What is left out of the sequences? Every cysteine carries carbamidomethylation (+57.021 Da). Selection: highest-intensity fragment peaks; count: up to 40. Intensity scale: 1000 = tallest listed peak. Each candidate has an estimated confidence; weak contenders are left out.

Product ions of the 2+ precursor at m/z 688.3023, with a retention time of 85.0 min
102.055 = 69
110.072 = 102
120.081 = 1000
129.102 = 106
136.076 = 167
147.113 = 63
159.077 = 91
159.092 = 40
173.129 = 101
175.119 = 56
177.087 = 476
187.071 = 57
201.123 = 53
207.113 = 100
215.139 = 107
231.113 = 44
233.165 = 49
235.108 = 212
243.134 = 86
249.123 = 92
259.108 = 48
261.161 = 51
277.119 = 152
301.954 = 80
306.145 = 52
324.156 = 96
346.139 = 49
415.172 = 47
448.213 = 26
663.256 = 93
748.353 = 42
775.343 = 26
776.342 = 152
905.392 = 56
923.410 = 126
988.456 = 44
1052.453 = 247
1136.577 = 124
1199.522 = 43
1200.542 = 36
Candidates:
1) YNHTM(ox)LFEFSA	0.99
Formula: C63H86N14O19S
Calculated mass: 1374.5914 Da
Error: -1.0 ppm
Explained intensity: 76%
Cleavages seen: 6 of 10
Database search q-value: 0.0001
Order taken from the database: Y1-H3, T4-M5, S10-A11
Matched peaks: immonium E (102.055), immonium H (110.072), immonium F (120.081), immonium Y (136.076), y(2)-18 (159.077), y(2) (177.087), int FS-28 (207.113), int LF-28 (233.165), int FS (235.108), int FE-28 (249.123), int FE-18 (259.108), int LF (261.161), int FE (277.119), y(3)-18 (306.145), y(3) (324.156), b(3) (415.172), b(5) (663.256), b(6) (776.342), b(7)-18 (905.392), b(7) (923.410), b(8)-64 (988.456), b(8) (1052.453), b(9) (1199.522)

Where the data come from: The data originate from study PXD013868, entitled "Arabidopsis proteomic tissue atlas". Source species: Arabidopsis thaliana. Experimental condition: strain: Columbia-0; genotype: wild type. Peptides were produced with trypsin as the protease. Fragment spectra were generated by HCD and measured on Q Exactive HF.